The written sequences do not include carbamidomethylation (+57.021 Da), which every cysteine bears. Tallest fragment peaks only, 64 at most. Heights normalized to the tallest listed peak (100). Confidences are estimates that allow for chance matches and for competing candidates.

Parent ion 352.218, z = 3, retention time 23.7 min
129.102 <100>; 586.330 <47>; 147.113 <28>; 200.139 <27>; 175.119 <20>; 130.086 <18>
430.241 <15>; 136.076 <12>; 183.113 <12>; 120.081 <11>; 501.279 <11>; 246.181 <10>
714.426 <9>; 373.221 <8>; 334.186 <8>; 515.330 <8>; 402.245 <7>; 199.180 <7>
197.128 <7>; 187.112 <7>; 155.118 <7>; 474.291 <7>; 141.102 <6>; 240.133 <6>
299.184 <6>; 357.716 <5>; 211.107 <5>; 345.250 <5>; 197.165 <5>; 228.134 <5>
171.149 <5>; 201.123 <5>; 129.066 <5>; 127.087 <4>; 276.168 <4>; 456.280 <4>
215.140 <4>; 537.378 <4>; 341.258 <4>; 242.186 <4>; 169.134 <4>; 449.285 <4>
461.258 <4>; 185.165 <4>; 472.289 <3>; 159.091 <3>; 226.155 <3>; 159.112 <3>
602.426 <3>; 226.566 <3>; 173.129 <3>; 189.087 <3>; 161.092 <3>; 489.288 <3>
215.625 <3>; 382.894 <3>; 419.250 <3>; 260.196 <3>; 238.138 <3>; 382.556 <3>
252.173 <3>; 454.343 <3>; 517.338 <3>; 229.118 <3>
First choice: LNIKPSQVR, probability 0.98
Modified residues: none
Explained intensity: 24%
Cleavages seen: 5 of 8
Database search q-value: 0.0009
From protein: Redox-sensing transcriptional repressor Rex (rex, H9UBS4)
Species: Fervidobacterium pennivorans
Precursor neutral mass: 1053.632 Da
Residues whose order the peaks leave open: L1-N2, P5-S6, Q7-V8
Matched peaks:
175.119 → y1
200.139 → a2
211.107 → b2-NH3
226.155 → b4-H2O^2
228.134 → b2
357.716 → y6^2
402.245 → y3
586.330 → y5
714.426 → y6

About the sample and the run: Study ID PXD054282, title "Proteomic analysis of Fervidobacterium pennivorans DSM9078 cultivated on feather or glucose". Organism: Fervidobacterium pennivorans DSM 9078. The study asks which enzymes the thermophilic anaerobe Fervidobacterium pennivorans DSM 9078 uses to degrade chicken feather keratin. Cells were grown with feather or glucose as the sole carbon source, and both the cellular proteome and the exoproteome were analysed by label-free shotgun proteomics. Sample details: strain: DSM 9078; genome: CP003260. Proteolysis was carried out with trypsin. MS instrument: Orbitrap Exploris 480.